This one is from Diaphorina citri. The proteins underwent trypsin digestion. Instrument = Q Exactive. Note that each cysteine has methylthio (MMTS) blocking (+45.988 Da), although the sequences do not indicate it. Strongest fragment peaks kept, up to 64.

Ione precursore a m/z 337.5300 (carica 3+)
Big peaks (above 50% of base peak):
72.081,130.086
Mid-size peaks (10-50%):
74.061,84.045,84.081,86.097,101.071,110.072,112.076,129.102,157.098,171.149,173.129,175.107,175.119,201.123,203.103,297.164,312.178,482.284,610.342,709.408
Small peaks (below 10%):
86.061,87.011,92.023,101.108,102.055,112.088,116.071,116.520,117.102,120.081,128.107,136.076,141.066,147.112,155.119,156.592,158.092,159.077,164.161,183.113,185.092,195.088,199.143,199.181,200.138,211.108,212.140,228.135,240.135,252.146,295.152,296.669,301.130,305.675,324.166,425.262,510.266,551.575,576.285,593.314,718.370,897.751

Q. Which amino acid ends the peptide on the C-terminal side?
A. R = arginine.

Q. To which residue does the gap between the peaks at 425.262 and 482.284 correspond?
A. The interval measures 57.022 and matches glycine (G), residue mass 57.021.

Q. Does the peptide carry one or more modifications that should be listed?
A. No modifications to list.

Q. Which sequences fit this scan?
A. TTVVQGIHR (confidence 0.99)

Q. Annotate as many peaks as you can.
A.
* 72.081 = Imm-V
* 74.061 = a1
* 84.045 = Imm-Q-NH3
* 86.097 = Imm-L/I
* 101.071 = Imm-Q
* 110.072 = Imm-H
* 112.088 = Imm-R-NH3
* 156.592 = y2++
* 158.092 = y1-NH3
* 171.149 = int. VV-CO
* 173.129 = int. TV-CO
* 175.107 = a2
* 175.119 = y1
* 183.113 = int. TV-H2O
* 185.092 = b2-H2O
* 199.143 = int. VV
* 200.138 = int. VQ-CO
* 201.123 = int. TV
* 203.103 = b2
* 228.135 = int. VQ
* 295.152 = y2-NH3
* 297.164 = y5-NH3++
* 305.675 = y5++
* 312.178 = y2
* 425.262 = y3
* 482.284 = y4
* 593.314 = y5-NH3
* 610.342 = y5
* 709.408 = y6

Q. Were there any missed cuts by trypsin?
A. No missed cleavages.

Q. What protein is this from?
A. Vitellogenin receptor-like (LOC103505826, A0A3Q0IR92), residues 10 to 18.

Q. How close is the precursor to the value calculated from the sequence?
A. By calculation the m/z is 337.5296, which means an error of +1.3 ppm.